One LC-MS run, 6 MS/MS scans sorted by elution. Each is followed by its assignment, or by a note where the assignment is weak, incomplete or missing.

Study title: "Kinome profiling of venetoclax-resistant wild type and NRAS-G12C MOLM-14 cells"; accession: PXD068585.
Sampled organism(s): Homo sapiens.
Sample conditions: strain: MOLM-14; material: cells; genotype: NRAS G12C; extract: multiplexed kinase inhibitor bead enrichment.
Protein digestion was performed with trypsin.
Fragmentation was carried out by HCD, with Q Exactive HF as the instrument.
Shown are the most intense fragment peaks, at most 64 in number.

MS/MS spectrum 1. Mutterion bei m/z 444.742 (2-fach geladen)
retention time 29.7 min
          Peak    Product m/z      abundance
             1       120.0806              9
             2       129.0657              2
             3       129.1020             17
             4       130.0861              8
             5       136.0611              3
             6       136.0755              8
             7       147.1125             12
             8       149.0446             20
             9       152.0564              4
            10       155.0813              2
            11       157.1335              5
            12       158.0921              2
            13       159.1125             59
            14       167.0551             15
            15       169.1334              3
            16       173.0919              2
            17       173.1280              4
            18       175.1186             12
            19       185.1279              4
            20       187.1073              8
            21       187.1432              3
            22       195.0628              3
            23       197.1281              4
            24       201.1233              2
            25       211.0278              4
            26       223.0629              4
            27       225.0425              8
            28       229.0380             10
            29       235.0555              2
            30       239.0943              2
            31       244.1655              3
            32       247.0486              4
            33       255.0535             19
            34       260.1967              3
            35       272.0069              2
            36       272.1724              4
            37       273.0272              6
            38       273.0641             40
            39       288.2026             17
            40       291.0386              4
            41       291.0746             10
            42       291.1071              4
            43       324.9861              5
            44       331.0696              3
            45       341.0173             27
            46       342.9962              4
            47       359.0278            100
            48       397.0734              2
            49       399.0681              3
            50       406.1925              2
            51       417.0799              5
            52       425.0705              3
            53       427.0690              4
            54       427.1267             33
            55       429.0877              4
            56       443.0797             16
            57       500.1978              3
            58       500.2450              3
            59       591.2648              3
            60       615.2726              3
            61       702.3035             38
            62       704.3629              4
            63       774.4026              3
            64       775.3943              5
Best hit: LAANISGDK
Confidence: tentative
Fragment ions:
* 129.1020 = y1-H2O
* 147.1125 = y1
* 130.0861 = y1-NH3
* 775.3943 = y8
* 157.1335 = a2
* 704.3629 = y7
* 185.1279 = b2
* 406.1925 = y4

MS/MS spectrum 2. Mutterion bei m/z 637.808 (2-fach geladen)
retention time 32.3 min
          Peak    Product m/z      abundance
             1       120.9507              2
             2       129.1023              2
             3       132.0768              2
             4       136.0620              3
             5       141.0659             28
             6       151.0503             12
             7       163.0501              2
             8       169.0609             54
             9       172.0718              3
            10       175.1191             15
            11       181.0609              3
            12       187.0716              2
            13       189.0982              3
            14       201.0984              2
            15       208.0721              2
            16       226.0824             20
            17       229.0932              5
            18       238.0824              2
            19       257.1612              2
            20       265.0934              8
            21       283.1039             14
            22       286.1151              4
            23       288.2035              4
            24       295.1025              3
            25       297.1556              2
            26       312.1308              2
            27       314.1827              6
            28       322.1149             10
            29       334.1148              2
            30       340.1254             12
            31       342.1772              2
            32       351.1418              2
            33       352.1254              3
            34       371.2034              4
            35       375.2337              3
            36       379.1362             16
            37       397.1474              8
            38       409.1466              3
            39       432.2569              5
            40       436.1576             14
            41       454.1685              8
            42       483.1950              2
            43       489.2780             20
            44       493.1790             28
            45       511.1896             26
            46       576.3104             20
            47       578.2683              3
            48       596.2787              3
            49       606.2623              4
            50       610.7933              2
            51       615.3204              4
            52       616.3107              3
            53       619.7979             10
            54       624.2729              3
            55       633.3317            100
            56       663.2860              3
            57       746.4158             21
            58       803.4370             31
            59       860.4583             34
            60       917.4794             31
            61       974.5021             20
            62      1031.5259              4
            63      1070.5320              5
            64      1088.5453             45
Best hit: no confident match

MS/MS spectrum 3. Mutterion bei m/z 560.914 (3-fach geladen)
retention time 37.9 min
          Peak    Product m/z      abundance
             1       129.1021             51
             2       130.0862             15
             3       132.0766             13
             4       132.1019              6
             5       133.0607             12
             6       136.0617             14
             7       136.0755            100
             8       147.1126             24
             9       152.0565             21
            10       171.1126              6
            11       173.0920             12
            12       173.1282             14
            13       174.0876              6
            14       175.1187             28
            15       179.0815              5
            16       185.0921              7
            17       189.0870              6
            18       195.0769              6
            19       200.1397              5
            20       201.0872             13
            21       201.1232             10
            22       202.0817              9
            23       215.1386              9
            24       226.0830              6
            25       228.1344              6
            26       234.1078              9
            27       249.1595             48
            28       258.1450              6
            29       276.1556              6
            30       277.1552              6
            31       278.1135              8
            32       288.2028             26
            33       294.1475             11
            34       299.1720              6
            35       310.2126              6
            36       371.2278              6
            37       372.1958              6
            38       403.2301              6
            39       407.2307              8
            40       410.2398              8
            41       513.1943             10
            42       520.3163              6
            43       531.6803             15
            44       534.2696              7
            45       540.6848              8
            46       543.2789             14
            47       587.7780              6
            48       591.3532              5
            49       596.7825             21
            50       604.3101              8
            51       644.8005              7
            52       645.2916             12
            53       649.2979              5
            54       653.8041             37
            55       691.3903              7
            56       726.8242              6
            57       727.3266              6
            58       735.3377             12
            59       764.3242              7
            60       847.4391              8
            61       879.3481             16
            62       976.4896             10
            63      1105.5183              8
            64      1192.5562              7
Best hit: not identified

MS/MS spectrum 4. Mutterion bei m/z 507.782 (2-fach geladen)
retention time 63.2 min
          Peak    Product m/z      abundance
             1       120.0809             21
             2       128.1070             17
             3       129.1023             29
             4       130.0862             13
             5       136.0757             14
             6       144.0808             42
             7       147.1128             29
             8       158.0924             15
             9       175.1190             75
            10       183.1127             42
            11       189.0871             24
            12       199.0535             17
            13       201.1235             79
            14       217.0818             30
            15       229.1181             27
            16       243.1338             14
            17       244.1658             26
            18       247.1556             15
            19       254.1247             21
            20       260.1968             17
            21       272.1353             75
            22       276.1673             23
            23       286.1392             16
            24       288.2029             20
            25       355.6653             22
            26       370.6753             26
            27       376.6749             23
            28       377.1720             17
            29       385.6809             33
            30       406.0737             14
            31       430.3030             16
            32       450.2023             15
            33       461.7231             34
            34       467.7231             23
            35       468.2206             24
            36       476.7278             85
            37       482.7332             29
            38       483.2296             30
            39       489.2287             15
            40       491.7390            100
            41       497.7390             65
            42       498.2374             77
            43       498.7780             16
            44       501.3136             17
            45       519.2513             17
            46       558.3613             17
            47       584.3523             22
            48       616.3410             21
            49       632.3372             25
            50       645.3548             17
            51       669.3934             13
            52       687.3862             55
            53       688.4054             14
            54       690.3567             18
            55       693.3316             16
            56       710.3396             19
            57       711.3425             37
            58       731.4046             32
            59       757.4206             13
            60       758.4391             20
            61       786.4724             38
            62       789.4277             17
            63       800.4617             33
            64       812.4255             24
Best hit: QQLEVELR
Confidence: tentative
Fragment ions:
* 175.1190 = y1
* 288.2029 = y2
* 758.4391 = y6
* 710.3396 = b6-NH3
* 645.3548 = y5
* 498.7780 = parent-H2O 2+
* 158.0924 = y1-NH3

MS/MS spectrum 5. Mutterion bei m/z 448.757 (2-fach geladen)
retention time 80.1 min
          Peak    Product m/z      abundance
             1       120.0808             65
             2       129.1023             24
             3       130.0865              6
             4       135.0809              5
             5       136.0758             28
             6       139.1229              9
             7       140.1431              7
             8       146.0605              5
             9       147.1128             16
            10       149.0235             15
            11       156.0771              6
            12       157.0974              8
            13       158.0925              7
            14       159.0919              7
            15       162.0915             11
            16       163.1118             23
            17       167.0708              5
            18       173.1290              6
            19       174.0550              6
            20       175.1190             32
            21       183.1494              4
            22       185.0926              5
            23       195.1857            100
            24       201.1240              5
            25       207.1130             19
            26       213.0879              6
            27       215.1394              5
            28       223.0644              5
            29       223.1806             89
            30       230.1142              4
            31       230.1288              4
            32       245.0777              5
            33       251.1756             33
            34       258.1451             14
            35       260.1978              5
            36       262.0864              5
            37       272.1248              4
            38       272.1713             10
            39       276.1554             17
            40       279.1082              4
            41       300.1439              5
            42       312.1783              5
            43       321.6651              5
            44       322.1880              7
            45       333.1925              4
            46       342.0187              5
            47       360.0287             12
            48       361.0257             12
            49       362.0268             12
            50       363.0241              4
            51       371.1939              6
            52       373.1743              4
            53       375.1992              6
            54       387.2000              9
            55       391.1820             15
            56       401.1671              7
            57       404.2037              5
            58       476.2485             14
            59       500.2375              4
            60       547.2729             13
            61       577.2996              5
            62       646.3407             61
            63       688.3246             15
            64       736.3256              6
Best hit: no confident match

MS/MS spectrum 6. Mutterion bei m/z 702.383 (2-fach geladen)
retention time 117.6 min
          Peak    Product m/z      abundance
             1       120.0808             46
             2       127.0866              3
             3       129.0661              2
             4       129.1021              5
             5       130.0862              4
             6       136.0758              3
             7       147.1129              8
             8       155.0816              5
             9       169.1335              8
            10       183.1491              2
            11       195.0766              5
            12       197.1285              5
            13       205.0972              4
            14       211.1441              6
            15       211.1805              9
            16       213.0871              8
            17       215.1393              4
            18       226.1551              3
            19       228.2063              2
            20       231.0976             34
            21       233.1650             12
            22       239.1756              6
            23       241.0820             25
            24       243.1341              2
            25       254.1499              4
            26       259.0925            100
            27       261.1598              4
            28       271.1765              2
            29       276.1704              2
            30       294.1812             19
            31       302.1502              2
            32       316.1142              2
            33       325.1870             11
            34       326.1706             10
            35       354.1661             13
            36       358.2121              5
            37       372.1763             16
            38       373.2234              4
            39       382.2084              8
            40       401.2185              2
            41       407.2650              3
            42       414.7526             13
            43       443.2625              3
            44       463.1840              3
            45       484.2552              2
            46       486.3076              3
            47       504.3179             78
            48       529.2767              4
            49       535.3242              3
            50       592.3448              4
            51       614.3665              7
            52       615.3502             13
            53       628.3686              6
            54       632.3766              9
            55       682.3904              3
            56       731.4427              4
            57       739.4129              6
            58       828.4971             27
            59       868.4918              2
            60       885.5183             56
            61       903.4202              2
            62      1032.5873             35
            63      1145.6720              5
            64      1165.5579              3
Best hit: EEIFGPVQPLFK
Confidence: confident
Molecular formula: C68H102N14O18 | Residues whose order the peaks leave open: none
Fragment ions:
* 259.0925 = b2
* 504.3179 = y4
* 885.5183 = y8
* 120.0808 = imm(F)
* 1032.5873 = y9
* 231.0976 = a2
* 828.4971 = y7
* 241.0820 = b2-H2O
* 294.1812 = y2
* 372.1763 = b3
* 414.7526 = y7 2+
* 615.3502 = y5-NH3
* 354.1661 = b3-H2O
* 233.1650 = internal IF-CO
* 325.1870 = internal PVQ
* 632.3766 = y5
* 169.1335 = internal PV-CO
* 382.2084 = internal GPVQ
* 147.1129 = y1
* 211.1441 = internal PL
* 197.1285 = internal PV
* 358.2121 = internal PLF
* 155.0816 = internal GP
* 1145.6720 = y10
* 129.1021 = y1-H2O
* 254.1499 = internal GPV
* 261.1598 = internal IF
* 731.4427 = y6
* 130.0862 = y1-NH3
* 215.1393 = internal EI-CO
* 205.0972 = internal FG
* 486.3076 = y4-H2O
* 682.3904 = internal PVQPLF
* 443.2625 = y8 2+
* 127.0866 = internal GP-CO
* 407.2650 = y3
* 535.3242 = internal PVQPL
* 401.2185 = internal FGPV
* 183.1491 = internal PL-CO
* 276.1704 = y2-H2O
* 243.1341 = internal EI
* 868.4918 = y8-NH3
* 302.1502 = internal FGP